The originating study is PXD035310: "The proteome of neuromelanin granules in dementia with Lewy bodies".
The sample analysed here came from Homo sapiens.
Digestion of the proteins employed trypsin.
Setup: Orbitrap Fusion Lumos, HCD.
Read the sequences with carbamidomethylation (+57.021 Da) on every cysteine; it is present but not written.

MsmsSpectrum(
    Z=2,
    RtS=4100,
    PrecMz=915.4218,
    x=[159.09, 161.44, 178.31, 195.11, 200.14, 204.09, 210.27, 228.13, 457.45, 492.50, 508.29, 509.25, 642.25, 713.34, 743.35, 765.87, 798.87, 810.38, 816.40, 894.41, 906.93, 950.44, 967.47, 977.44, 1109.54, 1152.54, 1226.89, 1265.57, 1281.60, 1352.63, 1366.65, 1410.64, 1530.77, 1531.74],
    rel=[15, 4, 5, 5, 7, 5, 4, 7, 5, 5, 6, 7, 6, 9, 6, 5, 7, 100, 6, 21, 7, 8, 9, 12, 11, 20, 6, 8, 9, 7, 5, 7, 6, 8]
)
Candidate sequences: {"FSWGAEGQR[Deamidated]PGFGYGGR": "40%"}
Precursor neutral mass: 1828.829 Da
Fragment ions:
y5 509.25
y7 713.34
y8 810.38
y9 967.47
y11 1152.54
y12 1281.60
y13 1352.63
y9-NH3 950.44
imm. W 159.09